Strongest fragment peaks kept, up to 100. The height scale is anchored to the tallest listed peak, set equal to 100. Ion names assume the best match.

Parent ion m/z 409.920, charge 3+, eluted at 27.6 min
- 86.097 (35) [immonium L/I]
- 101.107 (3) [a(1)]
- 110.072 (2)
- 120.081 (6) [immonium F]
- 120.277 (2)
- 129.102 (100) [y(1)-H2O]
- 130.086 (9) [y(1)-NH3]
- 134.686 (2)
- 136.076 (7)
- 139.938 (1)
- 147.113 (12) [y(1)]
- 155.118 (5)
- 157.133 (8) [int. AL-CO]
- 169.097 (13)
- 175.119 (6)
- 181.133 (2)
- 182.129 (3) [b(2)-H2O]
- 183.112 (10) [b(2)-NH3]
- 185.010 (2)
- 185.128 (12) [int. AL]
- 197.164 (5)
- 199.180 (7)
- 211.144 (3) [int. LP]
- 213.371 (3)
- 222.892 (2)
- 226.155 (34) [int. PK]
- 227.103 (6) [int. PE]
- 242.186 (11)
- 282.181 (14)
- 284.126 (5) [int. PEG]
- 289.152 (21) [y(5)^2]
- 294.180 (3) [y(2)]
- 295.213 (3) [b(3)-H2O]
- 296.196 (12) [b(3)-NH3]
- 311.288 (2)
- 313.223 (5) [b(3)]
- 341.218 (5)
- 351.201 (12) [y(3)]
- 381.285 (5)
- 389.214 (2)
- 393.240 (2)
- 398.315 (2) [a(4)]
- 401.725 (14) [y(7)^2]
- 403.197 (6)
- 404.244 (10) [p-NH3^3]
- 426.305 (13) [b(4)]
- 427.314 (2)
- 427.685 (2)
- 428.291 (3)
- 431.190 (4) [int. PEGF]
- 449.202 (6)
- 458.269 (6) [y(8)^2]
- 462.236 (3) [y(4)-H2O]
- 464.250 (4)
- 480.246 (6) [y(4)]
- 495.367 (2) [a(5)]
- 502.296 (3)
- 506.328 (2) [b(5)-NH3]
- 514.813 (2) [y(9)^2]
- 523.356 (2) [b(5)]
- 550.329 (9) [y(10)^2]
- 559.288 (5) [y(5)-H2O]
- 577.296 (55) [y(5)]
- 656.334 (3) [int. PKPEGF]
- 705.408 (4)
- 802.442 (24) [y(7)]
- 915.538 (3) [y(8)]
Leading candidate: KALLPKPEGFK (99%)
Cleavages seen: 10 of 10; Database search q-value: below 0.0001; Source protein: Polyribonucleotide nucleotidyltransferase (pnp, A0A223V6Y4); Protein positions: 701-711

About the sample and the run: The specimen is from Maribacter sp. MAR_2009_72. Sample conditions: strain: MAR_2009_72 (DSM 29384); material: cells; medium: HaHa_100V with 0.3 g/L casamino acids; treatment: galactose; dose: 2 g/L; time: harvest at OD600 0.25. enzyme=trypsin. MS instrument: Q Exactive HF | fragmentation: HCD.